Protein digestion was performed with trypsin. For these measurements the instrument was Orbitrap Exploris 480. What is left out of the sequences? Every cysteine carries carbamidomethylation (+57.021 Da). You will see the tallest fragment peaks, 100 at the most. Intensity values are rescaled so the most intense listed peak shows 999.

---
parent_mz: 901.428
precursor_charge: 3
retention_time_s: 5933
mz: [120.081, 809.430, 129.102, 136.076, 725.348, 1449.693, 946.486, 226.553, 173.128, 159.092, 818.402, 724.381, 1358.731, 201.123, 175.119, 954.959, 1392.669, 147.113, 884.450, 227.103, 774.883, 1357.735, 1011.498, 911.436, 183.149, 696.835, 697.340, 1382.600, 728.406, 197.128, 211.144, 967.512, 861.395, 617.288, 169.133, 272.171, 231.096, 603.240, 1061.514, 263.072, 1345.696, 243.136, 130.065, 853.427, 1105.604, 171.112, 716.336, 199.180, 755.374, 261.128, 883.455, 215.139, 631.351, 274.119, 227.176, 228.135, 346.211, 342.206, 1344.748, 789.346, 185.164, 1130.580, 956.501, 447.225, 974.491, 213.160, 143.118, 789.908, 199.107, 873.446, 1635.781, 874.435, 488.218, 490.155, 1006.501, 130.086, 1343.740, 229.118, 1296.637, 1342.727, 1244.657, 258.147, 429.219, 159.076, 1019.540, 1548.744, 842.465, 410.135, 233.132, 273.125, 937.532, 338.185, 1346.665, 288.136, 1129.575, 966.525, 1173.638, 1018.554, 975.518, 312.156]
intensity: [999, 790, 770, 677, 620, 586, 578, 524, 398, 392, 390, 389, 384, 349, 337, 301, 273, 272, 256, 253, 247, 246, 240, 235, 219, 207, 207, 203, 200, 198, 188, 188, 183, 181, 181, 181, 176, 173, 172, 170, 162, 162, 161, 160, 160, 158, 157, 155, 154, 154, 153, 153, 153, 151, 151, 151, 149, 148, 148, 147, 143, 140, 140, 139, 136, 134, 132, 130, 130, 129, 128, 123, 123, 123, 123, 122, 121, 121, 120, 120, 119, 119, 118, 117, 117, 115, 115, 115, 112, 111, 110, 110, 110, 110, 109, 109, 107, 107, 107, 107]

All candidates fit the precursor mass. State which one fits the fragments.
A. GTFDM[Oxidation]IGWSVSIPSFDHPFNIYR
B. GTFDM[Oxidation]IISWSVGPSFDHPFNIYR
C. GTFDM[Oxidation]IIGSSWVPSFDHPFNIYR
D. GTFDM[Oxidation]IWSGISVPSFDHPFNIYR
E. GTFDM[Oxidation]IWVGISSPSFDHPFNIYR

B, namely GTFDM[Oxidation]IISWSVGPSFDHPFNIYR.

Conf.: 99%
Peak annotations:
120.081 → imm F
136.076 → imm Y
159.076 → b2+
159.092 → imm W
175.119 → y1+
288.136 → b3-H2O+
338.185 → y2+
410.135 → FDM[Oxidation] internal
617.288 → b6-CH4SO+
696.835 → y11++
697.340 → y11++ M+1
716.336 → y12-H2O++
725.348 → y12++
774.883 → y13++
809.430 → y6+
818.402 → y14++
911.436 → y15++
946.486 → y7+
954.959 → y16++
1011.498 → y17++
1061.514 → y8+
1392.669 → y11+
1449.693 → y12+
1548.744 → y13+
1635.781 → y14+